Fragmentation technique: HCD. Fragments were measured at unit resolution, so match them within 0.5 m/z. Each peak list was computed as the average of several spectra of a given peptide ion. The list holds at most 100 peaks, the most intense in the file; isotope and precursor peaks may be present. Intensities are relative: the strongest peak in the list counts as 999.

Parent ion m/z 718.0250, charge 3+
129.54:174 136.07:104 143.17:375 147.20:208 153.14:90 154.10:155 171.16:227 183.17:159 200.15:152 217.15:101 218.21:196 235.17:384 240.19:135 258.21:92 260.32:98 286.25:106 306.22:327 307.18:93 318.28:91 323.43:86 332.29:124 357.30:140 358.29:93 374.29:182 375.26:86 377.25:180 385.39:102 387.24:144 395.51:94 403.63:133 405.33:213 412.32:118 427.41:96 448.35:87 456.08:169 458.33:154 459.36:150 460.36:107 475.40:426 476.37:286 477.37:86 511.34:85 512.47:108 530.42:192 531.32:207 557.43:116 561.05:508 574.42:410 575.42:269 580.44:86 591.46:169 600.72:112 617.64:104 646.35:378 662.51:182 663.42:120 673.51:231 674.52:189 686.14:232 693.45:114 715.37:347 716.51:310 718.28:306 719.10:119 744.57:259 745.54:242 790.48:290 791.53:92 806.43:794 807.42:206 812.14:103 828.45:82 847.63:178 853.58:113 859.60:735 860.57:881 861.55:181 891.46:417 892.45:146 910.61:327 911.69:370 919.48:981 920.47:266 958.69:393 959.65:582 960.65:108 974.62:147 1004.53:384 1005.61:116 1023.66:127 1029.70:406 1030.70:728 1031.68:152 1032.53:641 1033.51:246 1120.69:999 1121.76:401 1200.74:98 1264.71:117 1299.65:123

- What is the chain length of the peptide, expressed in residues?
  The peptide is 19 residues long.

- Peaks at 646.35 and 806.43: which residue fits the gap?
  The gap comes to 160.08. The residue that fits is cysteine (C) with carbamidomethylation, residue mass 160.03.

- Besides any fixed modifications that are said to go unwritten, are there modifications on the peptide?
  Yes, namely carbamidomethylation on C7.

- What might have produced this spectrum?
  SRGDDDC[Carbamidomethyl]LLPLGHWAQIAK
Estimated probability: 99%

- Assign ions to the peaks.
  y1 +K (147.20), y2 +A (218.21), y4 +QI (459.36), y5 +A (530.42), y7 +HW (853.58), y7++ (427.41), y8 +G (910.61), y8++ (456.08), y9 +L (1023.66), y10 +P (1120.69), y10++ (561.05), y11++ +L (617.64), b5 (531.32), b6 +D (646.35), b7 +C[Carbamidomethyl] (806.43), b8 +L (919.48), b9 +L (1032.53), b12 +PLG (1299.65), b14++ +HW (812.14), b15++ +A (847.63), b16++ +Q (911.69), y9++ or y5-H2O (512.47), b7 isotope (807.42), b8 isotope (920.47), b9 isotope (1033.51), y10 isotope (1121.76)

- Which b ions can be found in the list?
  b5, b6, b7, b8, b9, b12, b14, b15 and b16.

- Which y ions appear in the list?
  y1, y2, y4, y5, y7, y8, y9, y10 and y11.